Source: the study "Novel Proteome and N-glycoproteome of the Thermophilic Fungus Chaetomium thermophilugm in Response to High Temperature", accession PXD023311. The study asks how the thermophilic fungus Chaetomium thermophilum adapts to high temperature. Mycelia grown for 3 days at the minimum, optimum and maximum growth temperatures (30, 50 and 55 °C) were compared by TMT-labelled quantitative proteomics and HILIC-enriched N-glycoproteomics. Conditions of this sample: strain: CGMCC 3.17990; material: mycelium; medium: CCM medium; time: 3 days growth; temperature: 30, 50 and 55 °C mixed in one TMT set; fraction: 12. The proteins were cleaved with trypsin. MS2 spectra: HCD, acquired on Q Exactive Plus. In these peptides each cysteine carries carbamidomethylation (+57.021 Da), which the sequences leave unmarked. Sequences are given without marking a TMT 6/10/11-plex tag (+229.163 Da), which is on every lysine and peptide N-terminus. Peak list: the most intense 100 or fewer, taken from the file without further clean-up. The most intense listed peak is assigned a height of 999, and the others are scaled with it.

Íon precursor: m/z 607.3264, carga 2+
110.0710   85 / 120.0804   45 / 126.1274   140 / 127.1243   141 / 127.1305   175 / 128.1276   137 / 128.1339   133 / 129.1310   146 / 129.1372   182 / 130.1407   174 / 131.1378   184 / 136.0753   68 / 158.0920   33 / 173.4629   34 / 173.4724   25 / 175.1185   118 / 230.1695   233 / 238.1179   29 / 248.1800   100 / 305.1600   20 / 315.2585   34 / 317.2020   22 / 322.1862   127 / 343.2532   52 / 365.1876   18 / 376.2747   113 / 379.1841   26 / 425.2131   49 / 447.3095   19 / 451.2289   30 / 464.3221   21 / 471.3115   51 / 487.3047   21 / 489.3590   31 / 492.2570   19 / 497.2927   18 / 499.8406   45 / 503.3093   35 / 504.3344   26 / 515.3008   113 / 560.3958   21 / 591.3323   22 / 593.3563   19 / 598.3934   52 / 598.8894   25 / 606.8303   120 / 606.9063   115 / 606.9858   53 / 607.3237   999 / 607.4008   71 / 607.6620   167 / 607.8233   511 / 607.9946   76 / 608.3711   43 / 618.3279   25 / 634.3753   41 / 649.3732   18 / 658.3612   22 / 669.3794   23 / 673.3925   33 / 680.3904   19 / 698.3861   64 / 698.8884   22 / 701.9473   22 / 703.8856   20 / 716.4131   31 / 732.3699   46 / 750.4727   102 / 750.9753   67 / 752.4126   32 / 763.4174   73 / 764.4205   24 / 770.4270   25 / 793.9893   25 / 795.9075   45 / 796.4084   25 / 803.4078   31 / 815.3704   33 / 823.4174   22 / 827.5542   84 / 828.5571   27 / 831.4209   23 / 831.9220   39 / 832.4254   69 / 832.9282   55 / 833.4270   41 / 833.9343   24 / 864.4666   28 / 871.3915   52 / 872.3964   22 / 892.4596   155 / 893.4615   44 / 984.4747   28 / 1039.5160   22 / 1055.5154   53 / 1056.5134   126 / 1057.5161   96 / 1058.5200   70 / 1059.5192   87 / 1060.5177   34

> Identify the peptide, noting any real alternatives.
#1 IQYEEFR (confidence 0.90)

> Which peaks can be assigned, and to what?
* 120.0804 = Imm-F
* 126.1274 = reporter
* 127.1243 = reporter
* 127.1305 = reporter
* 128.1276 = reporter
* 128.1339 = reporter
* 129.1310 = reporter
* 129.1372 = reporter
* 130.1407 = reporter
* 131.1378 = reporter
* 136.0753 = Imm-Y
* 158.0920 = y1-NH3
* 175.1185 = y1
* 230.1695 = cleaved tag
* 305.1600 = y2-NH3
* 315.2585 = a1
* 322.1862 = y2
* 343.2532 = b1
* 451.2289 = y3
* 471.3115 = b2
* 607.3237 = precursor++
* 607.8233 = precursor++ isotope
* 634.3753 = b3
* 763.4174 = b4
* 764.4205 = b4 isotope
* 864.4666 = a5
* 871.3915 = y6
* 872.3964 = y6 isotope
* 892.4596 = b5
* 893.4615 = b5 isotope

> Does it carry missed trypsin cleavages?
The peptide contains none.

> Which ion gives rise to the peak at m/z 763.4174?
The peak at m/z 763.4174 comes from b4, that is, the first 4 residues (IQYE), charge 1+.

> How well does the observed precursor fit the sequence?
Calculation gives m/z 607.3244, hence an error of +3.4 ppm.